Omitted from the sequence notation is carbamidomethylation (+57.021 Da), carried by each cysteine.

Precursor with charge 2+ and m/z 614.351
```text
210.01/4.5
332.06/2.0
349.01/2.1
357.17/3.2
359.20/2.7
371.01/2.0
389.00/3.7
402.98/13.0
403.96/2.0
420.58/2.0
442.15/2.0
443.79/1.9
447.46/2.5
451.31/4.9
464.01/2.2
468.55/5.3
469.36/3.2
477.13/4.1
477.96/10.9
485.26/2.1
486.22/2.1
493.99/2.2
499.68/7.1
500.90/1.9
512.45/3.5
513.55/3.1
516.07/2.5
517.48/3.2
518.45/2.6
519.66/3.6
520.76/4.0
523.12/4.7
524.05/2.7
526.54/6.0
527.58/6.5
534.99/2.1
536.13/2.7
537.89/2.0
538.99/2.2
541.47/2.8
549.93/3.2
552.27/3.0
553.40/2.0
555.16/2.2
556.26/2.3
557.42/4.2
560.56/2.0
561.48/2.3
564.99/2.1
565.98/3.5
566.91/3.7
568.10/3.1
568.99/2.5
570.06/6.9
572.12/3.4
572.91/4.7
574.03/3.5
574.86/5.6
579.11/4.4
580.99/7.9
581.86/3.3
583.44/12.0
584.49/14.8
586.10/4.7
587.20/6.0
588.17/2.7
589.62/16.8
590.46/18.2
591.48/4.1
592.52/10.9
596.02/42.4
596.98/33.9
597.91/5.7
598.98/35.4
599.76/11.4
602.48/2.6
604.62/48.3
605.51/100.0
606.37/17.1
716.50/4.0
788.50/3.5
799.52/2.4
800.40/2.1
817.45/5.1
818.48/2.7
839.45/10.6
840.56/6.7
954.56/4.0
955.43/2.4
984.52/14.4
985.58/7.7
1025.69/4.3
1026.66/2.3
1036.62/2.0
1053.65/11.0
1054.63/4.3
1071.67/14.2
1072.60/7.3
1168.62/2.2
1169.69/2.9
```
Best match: RSPVYITHVR, confident, 99%
Modified residues: none | Elemental formula: C55H90N18O14 | Intensity explained: 27% | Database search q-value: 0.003 | Order taken from the database: P3-V4, Y5-I6
Interpreted peaks: 477.96 = b8++, 512.45 = y4+, 605.51 = precursor-H2O++, 716.50 = b6+, 788.50 = y6+, 799.52 = b7-H2O+, 817.45 = b7+, 818.48 = b7+ isotope, 954.56 = b8+, 955.43 = b8+ isotope, 984.52 = y8+, 985.58 = y8+ isotope, 1036.62 = b9-NH3+, 1053.65 = b9+, 1071.67 = y9+, 1072.60 = y9+ isotope

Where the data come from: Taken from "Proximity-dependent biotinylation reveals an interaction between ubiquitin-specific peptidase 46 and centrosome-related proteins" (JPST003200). The sample was sourced from Mus musculus. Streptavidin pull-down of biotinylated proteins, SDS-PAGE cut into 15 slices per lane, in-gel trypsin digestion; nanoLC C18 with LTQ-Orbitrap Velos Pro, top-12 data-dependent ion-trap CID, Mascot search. Sample details: strain: Neuro2a; material: cells; treatment: biotin; extract: streptavidin pull-down, SDS-PAGE gel slice, in-gel trypsin digest; method: nanoLC C18, LTQ-Orbitrap Velos Pro, data-dependent CID. Protease for the digest: trypsin. Fragment m/z values are accurate only to about 0.5.